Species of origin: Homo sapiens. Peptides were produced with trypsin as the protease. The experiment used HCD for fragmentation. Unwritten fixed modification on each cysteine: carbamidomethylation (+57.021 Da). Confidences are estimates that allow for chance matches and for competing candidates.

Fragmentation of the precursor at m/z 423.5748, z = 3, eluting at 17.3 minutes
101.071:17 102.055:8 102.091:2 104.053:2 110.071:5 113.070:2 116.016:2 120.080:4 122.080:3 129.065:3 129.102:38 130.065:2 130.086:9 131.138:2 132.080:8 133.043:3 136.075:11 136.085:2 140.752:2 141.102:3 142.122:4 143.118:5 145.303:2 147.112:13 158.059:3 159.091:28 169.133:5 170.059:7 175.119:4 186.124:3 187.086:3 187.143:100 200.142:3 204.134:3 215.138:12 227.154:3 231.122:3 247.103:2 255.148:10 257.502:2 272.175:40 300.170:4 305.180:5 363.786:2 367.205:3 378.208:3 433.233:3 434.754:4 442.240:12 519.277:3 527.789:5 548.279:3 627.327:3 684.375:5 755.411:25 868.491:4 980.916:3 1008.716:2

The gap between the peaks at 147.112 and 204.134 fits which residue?
It works out to 57.022, which fits glycine (G) (residue mass 57.021).

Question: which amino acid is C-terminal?
Lysine, symbol K.

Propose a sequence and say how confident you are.
  TIWIANKHTGK (firm, 99%)

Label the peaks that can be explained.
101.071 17 none
102.055 8 none
102.091 2 none
104.053 2 none
110.071 5 Imm-H
113.070 2 none
116.016 2 none
120.080 4 none
122.080 3 none
129.065 3 none
129.102 38 y1-H2O
130.065 2 none
130.086 9 y1-NH3
131.138 2 none
132.080 8 none
133.043 3 none
136.075 11 none
136.085 2 none
140.752 2 none
141.102 3 none
142.122 4 none
143.118 5 none
145.303 2 none
147.112 13 y1
158.059 3 none
159.091 28 Imm-W
169.133 5 none
170.059 7 none
175.119 4 none
186.124 3 y2-H2O
187.086 3 none
187.143 100 a2
200.142 3 none
204.134 3 y2
215.138 12 b2
227.154 3 none
231.122 3 none
247.103 2 none
255.148 10 none
257.502 2 none
272.175 40 int. IW-CO
300.170 4 int. IW
305.180 5 y3
363.786 2 none
367.205 3 int. KHT
378.208 3 y7^2
433.233 3 none
434.754 4 y8^2
442.240 12 y4
519.277 3 y9-NH3^2
527.789 5 y9^2
548.279 3 none
627.327 3 none
684.375 5 y6
755.411 25 y7
868.491 4 y8
980.916 3 none
1008.716 2 none